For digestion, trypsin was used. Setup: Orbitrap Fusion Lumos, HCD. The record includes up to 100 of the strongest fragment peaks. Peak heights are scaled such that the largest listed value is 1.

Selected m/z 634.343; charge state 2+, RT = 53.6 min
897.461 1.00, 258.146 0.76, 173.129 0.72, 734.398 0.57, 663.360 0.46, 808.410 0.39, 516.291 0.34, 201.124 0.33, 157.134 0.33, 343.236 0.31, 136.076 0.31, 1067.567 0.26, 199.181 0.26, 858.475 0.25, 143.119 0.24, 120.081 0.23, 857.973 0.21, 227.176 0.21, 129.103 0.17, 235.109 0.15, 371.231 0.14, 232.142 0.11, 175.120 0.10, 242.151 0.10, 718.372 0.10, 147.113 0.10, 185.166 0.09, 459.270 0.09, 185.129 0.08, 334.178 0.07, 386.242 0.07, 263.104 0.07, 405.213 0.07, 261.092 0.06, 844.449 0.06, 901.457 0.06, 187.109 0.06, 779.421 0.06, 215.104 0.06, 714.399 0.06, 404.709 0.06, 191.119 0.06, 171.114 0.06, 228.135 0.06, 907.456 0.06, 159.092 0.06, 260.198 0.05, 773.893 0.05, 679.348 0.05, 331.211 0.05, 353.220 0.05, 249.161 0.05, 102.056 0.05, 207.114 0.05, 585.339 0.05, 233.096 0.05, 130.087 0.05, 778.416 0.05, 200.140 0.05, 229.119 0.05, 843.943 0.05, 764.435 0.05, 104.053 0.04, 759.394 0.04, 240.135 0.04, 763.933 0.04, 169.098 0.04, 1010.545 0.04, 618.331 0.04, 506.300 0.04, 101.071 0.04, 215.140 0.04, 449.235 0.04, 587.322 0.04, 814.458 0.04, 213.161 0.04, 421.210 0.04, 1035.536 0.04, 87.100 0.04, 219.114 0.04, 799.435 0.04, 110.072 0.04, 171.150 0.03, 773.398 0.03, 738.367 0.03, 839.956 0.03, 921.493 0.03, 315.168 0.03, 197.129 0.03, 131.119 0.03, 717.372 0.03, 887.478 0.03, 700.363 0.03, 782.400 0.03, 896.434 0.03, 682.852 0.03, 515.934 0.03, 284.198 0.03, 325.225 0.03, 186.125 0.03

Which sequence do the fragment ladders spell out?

Given a precursor m/z of 634.343 and a charge of 2+, the neutral mass equals 1266.671 Da.

y ladder, starting at 19.018 for water plus a proton, read from the C-terminus:
y1 175.120: +156.102 = R
y2 232.142: +57.022 = G
y3 331.211: +99.069 = V
y4 459.270: +128.059 = Q
y5 516.291: +57.021 = G
y6 663.360: +147.069 = F
y7 734.398: +71.038 = A
y8 897.461: +163.063 = Y
y9 1010.545: +113.084 = L/I
y10 1067.567: +57.022 = G
From the last y ion to the whole peptide (MH+): 200.11 = a gap, perhaps L/I + S, or T + V

b series read N-terminus first; origin at a proton (1.007):
b2 201.124: +200.117 = a gap, perhaps L/I + S, or T + V
b3 258.146: +57.022 = G
b4 371.231: +113.085 = L/I

From these steps alone: <gap 200.117>GLYAFGQVGR. Read L as L or I.

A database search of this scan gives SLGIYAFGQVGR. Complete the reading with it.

SL weighs 200.116, for the gap of 200.117.
Calculated mass 1266.672 Da; observed 1266.671 Da.

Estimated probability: 99%
Interpreted peaks:
897.46: y(8)
258.15: b(3)
173.13: a(2)
734.40: y(7)
663.36: y(6)
516.29: y(5)
201.12: b(2)
343.24: a(4)
136.08: imm(Y)
1067.57: y(10)
143.12: int. LG-CO
120.08: imm(F)
235.11: int. YA
371.23: b(4)
232.14: y(2)
175.12: y(1)
459.27: y(4)
334.18: int. GIY
405.21: int. GIYA
191.12: int. AF-CO
171.11: int. LG
228.14: int. QV
331.21: y(3)
353.22: b(4)-H2O
207.11: int. YA-CO
200.14: int. QV-CO
240.14: b(3)-H2O
1010.55: y(9)
101.07: imm(Q)
449.24: y(8)++
587.32: b(6)-H2O
219.11: int. AF
717.37: y(7)-NH3
284.20: int. LGI